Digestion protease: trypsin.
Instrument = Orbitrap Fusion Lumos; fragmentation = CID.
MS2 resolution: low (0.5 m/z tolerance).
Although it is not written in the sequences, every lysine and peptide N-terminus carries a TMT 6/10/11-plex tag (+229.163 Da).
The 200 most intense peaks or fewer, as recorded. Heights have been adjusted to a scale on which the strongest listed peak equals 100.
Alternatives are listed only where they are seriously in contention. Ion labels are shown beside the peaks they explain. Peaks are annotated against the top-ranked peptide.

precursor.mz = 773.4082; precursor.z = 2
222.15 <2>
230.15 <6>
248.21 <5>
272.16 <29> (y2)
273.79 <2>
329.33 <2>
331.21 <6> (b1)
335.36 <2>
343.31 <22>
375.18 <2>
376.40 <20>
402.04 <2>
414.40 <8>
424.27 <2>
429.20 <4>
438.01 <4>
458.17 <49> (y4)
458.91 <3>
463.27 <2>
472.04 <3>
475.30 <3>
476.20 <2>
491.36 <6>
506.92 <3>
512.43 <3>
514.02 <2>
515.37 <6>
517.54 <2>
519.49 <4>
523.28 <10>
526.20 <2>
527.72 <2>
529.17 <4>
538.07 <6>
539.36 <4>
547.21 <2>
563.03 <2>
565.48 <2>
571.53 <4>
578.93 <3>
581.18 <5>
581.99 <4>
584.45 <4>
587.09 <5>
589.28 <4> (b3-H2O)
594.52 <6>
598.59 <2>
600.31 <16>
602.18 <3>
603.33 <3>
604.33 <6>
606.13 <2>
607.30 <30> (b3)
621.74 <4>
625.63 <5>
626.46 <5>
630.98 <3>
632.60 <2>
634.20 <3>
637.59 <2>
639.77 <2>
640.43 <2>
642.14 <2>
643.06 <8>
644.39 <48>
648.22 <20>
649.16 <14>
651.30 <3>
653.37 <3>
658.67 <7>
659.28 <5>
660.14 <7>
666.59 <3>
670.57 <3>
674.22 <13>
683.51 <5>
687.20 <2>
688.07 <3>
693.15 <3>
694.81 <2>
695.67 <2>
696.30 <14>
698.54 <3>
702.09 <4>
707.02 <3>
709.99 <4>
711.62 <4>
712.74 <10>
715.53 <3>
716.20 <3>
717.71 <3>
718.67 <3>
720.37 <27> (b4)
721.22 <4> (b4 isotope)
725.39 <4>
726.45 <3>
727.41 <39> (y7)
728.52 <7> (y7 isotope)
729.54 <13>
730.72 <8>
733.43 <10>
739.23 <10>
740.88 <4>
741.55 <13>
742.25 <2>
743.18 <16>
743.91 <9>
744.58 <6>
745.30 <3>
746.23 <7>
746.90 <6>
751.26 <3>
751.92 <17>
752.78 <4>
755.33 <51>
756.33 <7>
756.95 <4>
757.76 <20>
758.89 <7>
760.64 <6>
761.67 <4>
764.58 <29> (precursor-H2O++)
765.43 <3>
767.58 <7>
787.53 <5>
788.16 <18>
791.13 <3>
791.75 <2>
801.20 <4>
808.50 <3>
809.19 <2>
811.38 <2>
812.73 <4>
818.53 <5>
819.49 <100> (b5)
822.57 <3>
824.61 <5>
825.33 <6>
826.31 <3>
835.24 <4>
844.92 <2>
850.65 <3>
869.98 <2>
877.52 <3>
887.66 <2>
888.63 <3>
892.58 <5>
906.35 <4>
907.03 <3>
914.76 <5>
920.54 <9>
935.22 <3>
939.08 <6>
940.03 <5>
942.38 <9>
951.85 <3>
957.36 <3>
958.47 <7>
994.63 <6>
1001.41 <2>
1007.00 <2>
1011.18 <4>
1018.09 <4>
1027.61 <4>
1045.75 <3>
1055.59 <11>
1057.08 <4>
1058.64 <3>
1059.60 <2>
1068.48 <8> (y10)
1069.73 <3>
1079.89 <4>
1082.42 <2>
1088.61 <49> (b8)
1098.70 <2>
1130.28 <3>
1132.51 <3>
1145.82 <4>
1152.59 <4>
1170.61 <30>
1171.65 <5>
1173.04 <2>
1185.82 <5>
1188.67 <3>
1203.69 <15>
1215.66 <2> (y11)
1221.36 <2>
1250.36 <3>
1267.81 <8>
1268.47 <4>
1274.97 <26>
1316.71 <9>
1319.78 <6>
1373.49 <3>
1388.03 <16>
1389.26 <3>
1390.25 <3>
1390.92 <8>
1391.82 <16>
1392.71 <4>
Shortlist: {"TFELVPGDGEPR": 0.99}
Calculated mass: 1544.8038 Da | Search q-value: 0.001 | Neutral mass: 1544.802 Da